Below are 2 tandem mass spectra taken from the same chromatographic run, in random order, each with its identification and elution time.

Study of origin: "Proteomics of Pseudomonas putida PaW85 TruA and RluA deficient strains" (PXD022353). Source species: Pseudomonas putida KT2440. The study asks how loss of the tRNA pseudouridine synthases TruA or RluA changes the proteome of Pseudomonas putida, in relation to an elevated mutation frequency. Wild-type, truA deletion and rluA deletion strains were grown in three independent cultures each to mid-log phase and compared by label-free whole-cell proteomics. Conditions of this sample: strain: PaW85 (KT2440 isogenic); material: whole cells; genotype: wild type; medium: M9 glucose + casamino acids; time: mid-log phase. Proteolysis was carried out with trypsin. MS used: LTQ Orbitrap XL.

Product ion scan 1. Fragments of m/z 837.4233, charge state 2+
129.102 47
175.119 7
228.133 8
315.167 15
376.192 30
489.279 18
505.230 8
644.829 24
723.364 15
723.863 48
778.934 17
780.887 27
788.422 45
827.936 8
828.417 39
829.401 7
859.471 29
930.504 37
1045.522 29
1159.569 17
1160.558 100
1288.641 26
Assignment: INSAKDDAAGLQ(deam)ISNR
Assignment confidence: 95%
Fragment assignments:
175.119 y1 +R
376.192 y3 +SN
489.279 y4 +I
788.422 y7 +GLQ(deam)
859.471 y8 +A
930.504 y9 +A
1045.522 y10 +D
1160.558 y11 +D
1288.641 y12 +K
644.829 y12++
723.863 y14++ +SA
780.887 y15++ +N
228.133 b2 +IN
315.167 b3 +S
828.417 precursor-H2O++
Retention time: 76.3 min

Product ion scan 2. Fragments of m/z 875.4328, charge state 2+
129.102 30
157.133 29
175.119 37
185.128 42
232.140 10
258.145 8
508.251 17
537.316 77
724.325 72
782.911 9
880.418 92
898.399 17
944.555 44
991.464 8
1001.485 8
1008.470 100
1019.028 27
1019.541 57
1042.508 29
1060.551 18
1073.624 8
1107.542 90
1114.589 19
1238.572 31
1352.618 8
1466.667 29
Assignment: ALVNNMVQGVSQ(deam)GFER
Assignment confidence: 98%
Fragment assignments:
175.119 y1 +R
508.251 y4 +GFE
724.325 y6 +SQ(deam)
880.418 y8 +GV
1008.470 y9 +Q
1107.542 y10 +V
1238.572 y11 +M
1352.618 y12 +N
1466.667 y13 +N
185.128 b2 +AL
157.133 a2
Retention time: 173.6 min